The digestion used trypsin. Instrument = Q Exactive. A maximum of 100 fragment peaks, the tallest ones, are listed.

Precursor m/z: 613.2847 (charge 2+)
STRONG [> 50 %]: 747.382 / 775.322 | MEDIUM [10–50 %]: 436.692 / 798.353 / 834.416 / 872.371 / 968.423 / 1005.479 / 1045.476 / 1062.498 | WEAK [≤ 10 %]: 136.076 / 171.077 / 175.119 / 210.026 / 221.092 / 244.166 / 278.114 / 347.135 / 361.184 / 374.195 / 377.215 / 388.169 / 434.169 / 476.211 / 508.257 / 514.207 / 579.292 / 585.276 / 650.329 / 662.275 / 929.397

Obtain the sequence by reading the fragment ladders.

The neutral mass calculated from the precursor m/z 613.2847 and charge 2+ is 1224.555 Da.

y ions read from the C-terminal end; the starting point is water plus a proton (19.018):
y1 175.119: +156.101 = R
y3 377.215: +202.096 = a mass that would fit A + M, or T + T
y4 508.257: +131.042 = M
y5 579.292: +71.035 = A
y6 650.329: +71.037 = A
y7 747.382: +97.053 = P
y8 834.416: +87.034 = S
y10 1005.479: +171.063 = a mass that would fit G + N
y11 1062.498: +57.019 = G
The whole peptide (MH+) lies 163.06 above the last y ion, matching Y

b series, N-terminal residue first, counted from a proton (1.007):
b2 221.092: +220.085 = a mass that would fit G + Y
b3 278.114: +57.022 = G

From b 278.114, y 834.416 and the neutral mass: 114.04 = N

That gives YGGNSPAAM{202.096}R; these steps do not settle the rest.

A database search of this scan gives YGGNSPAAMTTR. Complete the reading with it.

202.096: TT, 202.095 by calculation
Calculated mass 1224.556 Da; observed 1224.555 Da.

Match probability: 99%
Fragment matches: {"Imm-Y": 136.076, "y1": 175.119, "b2": 221.092, "b3": 278.114, "y7++": 374.195, "y3": 377.215, "y4": 508.257, "y5": 579.292, "y6": 650.329, "y7": 747.382, "y8": 834.416, "y10": 1005.479, "y11-NH3": 1045.476, "y11": 1062.498}